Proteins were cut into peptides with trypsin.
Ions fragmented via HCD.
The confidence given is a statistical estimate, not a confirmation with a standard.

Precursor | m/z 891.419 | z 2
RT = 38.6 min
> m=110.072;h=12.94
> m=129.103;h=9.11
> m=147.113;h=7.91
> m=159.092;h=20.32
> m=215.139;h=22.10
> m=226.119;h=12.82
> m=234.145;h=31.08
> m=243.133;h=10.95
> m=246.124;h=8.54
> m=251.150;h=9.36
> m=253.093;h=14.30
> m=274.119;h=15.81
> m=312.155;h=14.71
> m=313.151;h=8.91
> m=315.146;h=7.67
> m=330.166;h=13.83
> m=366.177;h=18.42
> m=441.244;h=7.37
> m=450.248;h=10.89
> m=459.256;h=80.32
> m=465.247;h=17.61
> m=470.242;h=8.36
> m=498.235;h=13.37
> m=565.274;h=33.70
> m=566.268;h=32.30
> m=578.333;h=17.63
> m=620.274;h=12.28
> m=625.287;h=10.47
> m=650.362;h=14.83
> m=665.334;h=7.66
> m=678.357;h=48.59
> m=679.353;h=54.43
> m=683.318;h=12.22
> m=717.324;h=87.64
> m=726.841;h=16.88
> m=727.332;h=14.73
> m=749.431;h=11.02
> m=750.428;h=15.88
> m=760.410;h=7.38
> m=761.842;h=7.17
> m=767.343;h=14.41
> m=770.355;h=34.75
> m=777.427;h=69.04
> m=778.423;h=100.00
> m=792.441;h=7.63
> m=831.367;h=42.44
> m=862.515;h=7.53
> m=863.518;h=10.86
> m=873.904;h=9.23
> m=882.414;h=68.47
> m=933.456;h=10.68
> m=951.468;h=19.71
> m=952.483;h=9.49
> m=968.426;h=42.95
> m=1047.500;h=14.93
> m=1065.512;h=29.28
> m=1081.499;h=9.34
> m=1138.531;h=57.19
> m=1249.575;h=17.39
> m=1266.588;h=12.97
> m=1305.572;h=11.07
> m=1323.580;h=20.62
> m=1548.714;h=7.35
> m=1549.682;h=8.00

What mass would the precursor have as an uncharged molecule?
By the relation M = (m/z − 1.00728) × 2, M is 1780.823 Da.

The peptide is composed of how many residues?
A total of 15 residues.

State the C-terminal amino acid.
Lysine (K)

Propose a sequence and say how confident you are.
ELSWQGLHNPC[+57.0215]PQ[+0.9840]SK
P(correct): 98%

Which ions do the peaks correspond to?
imm(H): 110.072
y1-H2O: 129.103
y1: 147.113
imm(W): 159.092
a2: 215.139
y2: 234.145
b2: 243.133
int. SW-CO: 246.124
int. LH: 251.150
int. SW: 274.119
b3-H2O: 312.155
int. WQ: 315.146
b3: 330.166
b4-H2O: 498.235
y5: 620.274
y11-NH3(2+): 625.287
b6-H2O: 683.318
y6: 717.324
y12(2+): 726.841
y13-NH3(2+): 761.842
y13(2+): 770.355
y7: 831.367
parent-H2O(2+): 882.414
b8-H2O: 933.456
b8: 951.468
y8: 968.426
b9-H2O: 1047.500
b9: 1065.512
y10: 1138.531
y11-NH3: 1249.575
y11: 1266.588
b11-NH3: 1305.572

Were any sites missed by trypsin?
Zero.

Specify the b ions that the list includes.
b2, b3, b8 and b9.